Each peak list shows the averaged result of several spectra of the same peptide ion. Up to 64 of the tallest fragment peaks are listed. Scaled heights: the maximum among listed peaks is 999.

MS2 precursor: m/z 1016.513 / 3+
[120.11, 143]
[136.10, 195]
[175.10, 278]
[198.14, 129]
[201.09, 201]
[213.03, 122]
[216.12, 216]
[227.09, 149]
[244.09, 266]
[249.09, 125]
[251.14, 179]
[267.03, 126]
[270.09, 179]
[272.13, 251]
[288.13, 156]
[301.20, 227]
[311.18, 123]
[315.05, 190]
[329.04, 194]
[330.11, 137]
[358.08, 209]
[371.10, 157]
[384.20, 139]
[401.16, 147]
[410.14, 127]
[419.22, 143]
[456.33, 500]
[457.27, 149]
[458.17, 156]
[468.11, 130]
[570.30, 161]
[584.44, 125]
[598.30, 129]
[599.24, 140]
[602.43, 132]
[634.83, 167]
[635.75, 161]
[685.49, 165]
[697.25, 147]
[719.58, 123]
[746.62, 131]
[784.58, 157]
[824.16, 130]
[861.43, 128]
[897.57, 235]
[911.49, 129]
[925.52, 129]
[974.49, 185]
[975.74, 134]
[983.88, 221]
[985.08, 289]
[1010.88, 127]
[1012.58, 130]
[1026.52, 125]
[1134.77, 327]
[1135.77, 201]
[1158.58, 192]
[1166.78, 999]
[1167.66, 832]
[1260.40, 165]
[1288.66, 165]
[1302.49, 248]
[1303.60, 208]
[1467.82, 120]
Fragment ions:
y1 +R: 175.10
y2 +L: 288.13
y4 +PA: 456.33
y5 +K: 584.44
y6 +T: 685.49
y7 +V: 784.58
y8 +L: 897.57
y9 +D: 1012.58
y16²⁺: 925.52
y17²⁺ +P: 974.49
y21²⁺: 1166.78
y23²⁺ +SV: 1260.40
b3 +GTG: 216.12
b4 +I: 329.04
b3-H2O: 198.14
b4-H2O: 311.18
b5-H2O: 410.14
b7-H2O: 598.30
a4: 301.20
imm F: 120.11
y4 isotope: 457.27
Rank 1: GTGIVTSVPSDSPDDFM(ox)ALQ(deam)DLVTKPALR - very strong, 99%

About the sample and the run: The biological material was derived from Zea mays. Fragmentation = HCD. The fragment scans are low resolution (about ±0.5 m/z).